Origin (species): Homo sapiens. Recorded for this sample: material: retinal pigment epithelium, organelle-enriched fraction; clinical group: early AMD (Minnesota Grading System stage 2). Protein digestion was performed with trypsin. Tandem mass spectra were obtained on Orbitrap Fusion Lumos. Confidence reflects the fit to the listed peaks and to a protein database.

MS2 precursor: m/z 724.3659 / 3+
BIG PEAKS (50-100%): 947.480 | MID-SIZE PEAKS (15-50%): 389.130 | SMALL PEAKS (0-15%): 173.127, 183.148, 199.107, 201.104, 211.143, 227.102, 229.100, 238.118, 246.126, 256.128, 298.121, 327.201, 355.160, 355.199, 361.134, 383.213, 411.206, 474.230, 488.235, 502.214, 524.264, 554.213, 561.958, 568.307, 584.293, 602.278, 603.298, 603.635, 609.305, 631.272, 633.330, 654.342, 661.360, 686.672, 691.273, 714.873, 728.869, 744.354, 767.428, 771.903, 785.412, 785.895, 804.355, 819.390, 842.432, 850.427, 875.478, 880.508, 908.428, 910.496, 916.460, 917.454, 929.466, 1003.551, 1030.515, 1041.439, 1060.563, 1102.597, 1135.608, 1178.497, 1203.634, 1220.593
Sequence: IPEQSVLLLHAC[Carbamidomethyl]AHNPTGVD (probable, 90%)
Theoretical neutral mass: 2170.0841 Da
Precursor mass error: -3.8 ppm
Matched intensity: 14%
Bonds covered: 10 of 19
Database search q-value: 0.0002
Organism: Homo sapiens
Precursor neutral mass: 2170.076 Da
Order taken from the database: Q4-V6, A11-H14, P16-D20
Marked peaks:
488.235  y5
602.278  y6 +N
1041.439  y10
1178.497  y11 +H
916.460  y17++
686.672  y19+++ +PE
211.143  b2 +IP
654.342  b6
767.428  b7 +L
880.508  b8 +L
785.412  b14++
842.432  b15++ +N
183.148  a2